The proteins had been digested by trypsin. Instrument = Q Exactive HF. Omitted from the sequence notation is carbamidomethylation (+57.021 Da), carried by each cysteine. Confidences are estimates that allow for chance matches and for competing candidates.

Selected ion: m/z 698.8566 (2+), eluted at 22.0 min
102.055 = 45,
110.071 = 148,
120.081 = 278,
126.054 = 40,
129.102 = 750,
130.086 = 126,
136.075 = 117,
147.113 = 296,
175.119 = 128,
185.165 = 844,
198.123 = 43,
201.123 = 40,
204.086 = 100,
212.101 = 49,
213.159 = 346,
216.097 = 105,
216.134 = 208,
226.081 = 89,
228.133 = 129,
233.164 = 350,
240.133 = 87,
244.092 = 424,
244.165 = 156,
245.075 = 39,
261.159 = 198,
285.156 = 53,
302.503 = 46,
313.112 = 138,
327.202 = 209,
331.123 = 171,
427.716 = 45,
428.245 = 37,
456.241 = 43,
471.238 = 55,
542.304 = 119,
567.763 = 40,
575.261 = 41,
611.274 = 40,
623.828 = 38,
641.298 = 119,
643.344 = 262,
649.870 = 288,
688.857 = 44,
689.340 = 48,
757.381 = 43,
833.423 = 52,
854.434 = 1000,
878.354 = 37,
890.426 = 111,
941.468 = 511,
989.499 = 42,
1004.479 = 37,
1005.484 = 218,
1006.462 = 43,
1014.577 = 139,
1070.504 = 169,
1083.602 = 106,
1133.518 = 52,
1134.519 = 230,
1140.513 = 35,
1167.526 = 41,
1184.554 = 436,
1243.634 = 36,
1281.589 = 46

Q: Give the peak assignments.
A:
- 102.055: immonium E
- 129.102: y_1-H2O
- 130.086: y_1-NH3
- 147.113: y_1
- 185.165: a_2
- 212.101: internal-PN
- 213.159: b_2
- 216.097: internal-NE-CO
- 226.081: internal-NE-H2O
- 228.133: internal-IN
- 244.092: internal-NE
- 244.165: y_2
- 313.112: internal-NES-H2O
- 327.202: b_3
- 331.123: internal-NES
- 456.241: b_4
- 471.238: y_9++
- 611.274: internal-PNPNST
- 643.344: y_6
- 757.381: y_7
- 854.434: y_8
- 941.468: y_9
- 1070.504: y_10
- 1167.526: y_11-NH3
- 1184.554: y_11

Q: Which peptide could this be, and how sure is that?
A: VINESPNPNSTPK
Certainty: very high, 99%
Other possibilities: none found

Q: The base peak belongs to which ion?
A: The identity of the m/z 854.434 peak is y_8: the last 8 residues (PNPNSTPK), charge 1+.

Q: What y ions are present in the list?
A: y1, y2, y6, y7, y8, y9, y10 and y11.

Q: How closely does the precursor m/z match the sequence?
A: That is an error of -0.5 ppm, since the calculated m/z is 698.8570.